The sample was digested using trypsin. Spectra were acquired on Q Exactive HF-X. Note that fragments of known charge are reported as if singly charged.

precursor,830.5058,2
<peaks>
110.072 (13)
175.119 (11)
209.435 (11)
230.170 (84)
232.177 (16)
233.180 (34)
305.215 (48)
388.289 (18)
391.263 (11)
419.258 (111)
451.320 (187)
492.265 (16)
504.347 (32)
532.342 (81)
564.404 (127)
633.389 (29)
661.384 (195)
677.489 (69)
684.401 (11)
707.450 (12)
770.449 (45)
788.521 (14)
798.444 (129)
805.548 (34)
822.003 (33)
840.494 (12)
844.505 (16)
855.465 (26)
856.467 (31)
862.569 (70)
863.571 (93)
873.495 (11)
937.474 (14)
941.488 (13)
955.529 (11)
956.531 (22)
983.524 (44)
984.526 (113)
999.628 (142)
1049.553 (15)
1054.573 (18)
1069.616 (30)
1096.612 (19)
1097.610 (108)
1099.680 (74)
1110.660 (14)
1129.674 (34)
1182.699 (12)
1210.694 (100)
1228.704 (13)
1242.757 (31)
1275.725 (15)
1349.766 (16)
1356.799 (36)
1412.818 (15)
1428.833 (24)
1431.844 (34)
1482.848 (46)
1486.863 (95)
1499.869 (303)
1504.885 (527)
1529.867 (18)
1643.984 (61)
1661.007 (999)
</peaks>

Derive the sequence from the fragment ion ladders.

The uncharged mass of the precursor at m/z 830.5058 (2+) is 1658.997 Da.

y series, C-terminal residue first, counted from water plus a proton (19.018):
y1 451.320: +432.302 = K(+304.21)
y2 564.404: +113.084 = L/I
y3 677.489: +113.085 = L/I
y4 805.548: +128.059 = Q
y5 862.569: +57.021 = G
y6 999.628: +137.059 = H
Interval from the last y ion to the full peptide (MH+): 660.38 = an open gap

Here is the b series, read from the N-terminus and starting from a proton (1.007):
b1 419.258: +418.251 = N with the terminal +304.21
b2 532.342: +113.084 = L/I
b3 661.384: +129.042 = E
b4 798.444: +137.060 = H
b5 855.465: +57.021 = G
b6 983.524: +128.059 = Q
b7 1096.612: +113.088 = L/I
From the last b ion to the whole peptide (MH+ - H2O): 545.38 = a gap, perhaps K(+304.21) + L/I

The peptide comes out as [TMTpro]-NLEHGQILK[TMTpro], calculated mass 1658.996 Da. The ladders do not distinguish L from I.

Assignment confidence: 99%
Marked peaks:
m/z 110.072: imm(H)
m/z 305.215: cleaved tag
m/z 391.263: a1
m/z 419.258: b1
m/z 451.320: y1
m/z 492.265: b6++
m/z 504.347: a2
m/z 532.342: b2
m/z 564.404: y2
m/z 633.389: a3
m/z 661.384: b3
m/z 677.489: y3
m/z 770.449: a4
m/z 788.521: y4-NH3
m/z 798.444: b4
m/z 805.548: y4
m/z 855.465: b5
m/z 862.569: y5
m/z 955.529: a6
m/z 983.524: b6
m/z 999.628: y6
m/z 1096.612: b7
m/z 1110.660: y7-H2O